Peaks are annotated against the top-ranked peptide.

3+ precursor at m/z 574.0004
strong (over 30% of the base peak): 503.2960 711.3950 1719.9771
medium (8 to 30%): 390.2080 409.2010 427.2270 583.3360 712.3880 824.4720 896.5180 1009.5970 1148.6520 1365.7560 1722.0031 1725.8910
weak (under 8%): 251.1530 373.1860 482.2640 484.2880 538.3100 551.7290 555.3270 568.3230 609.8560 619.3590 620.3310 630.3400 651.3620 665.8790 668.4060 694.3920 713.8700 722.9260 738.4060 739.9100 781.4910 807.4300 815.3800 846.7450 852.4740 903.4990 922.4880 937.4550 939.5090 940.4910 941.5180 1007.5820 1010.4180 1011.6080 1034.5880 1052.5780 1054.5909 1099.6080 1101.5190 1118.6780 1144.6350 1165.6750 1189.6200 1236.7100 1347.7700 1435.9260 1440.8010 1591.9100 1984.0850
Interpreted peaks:
y4	390.2080
y5 +L	503.2960
y7 +HA	711.3950
y8 +L	824.4720
y9 +D	939.5090
y10 +L	1052.5780
y11 +L	1165.6750
y11++	583.3360
y12 +A	1236.7100
y14++ +NQ	739.9100
y15 +L	1591.9100
b4	484.2880
b5 +A	555.3270
b6 +L	668.4060
b7 +L	781.4910
b8 +D	896.5180
b9 +L	1009.5970
y4-NH3	373.1860
y9-NH3	922.4880
y10-H2O	1034.5880
y11-NH3	1148.6520
y12-H2O++	609.8560
precursor-NH3+++	568.3230
precursor	1719.9771
internal LNQA	427.2270
Putative IDs:
  KLNQALLDLHALGSAR, probability 99%
Molecular formula: C75H130N24O22 | Monoisotopic mass: 1718.9792 Da | Matched intensity: 61% | Bonds covered: 10 of 15 | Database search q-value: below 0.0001 | Source protein: Ferritin light chain (FTL, P02792) | Position in protein: 106-121 | Measured neutral mass: 1718.979 Da

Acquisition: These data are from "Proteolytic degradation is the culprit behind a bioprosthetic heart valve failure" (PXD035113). The sample comes from Homo sapiens. The study asks which factors drive structural valve deterioration of bioprosthetic heart valves fixed with ethylene glycol diglycidyl ether (EGDE) instead of glutaraldehyde. Proteomes of EGDE-treated bioprosthetic valves explanted because of structural valve deterioration were compared with native aortic valves excised for calcific aortic valve disease. Leaflet tissue homogenised in T-PER with protease inhibitors, acetone precipitation, urea, DTT/iodoacetamide, trypsin digestion, C18 ZipTip desalting; nanoUHPLC C18 (Bruker Fifteen column), timsTOF Pro DDA-PASEF, positive mode. Digestion of the proteins employed trypsin.